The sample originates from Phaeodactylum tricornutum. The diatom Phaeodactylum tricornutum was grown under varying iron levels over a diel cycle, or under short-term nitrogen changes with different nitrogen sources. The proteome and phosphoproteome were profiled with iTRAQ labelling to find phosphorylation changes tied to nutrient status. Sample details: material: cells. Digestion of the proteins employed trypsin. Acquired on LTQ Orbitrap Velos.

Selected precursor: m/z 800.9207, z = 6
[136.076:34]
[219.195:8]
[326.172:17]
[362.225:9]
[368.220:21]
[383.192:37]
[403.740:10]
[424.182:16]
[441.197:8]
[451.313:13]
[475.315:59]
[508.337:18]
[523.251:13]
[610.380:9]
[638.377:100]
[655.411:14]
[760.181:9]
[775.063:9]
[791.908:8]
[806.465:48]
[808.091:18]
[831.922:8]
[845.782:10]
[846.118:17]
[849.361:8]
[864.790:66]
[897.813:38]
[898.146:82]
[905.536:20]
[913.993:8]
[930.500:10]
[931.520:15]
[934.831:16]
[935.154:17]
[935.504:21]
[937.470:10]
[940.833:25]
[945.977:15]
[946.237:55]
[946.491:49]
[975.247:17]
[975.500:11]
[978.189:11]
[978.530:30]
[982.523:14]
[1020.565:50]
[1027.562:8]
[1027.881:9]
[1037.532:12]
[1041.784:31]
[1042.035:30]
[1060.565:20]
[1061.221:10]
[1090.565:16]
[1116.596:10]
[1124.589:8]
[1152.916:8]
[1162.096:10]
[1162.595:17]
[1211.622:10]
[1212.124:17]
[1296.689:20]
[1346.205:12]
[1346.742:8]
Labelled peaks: b3 638.38, y21(3+) M+1 898.15, y20(3+) 864.79, b2 475.32, b7 1020.57, b5 806.47, y21(3+) 897.81, PAVD internal 383.19, Y immonium 136.08, y23(3+) M+1 978.53, y20(2+) 1296.69, b6 905.54, y18(3+) 808.09, y19(3+) M+1 846.12, y17(2+) M+1 1162.60, DPL internal 326.17, y18(2+) M+1 1212.12, y14(2+) 982.52, y21(2+) 1346.21, y23(3+) 978.19, y18(2+) 1211.62, y17(2+) 1162.10, y19(3+) 845.78, y17(3+) 775.06, a3 610.38, y13(2+) 913.99, DPLD internal 441.20
Sequence: (itraq8)-GIYPAVDPLDSTSTM(ox)LQVGIVTEEHYATAENVK(itraq8)ETLQR (0.90)
Modifications: an iTRAQ 8-plex tag on the N-terminus, oxidation on M15 and an iTRAQ 8-plex tag on K33 | Formula: C196[13C]14H339N53[15N]2O70S | Explained intensity: 57% | Protein match: ATP synthase subunit beta, chloroplastic (atpB, A0T0D2) | Position in protein: 344-381 | Taxon: Phaeodactylum tricornutum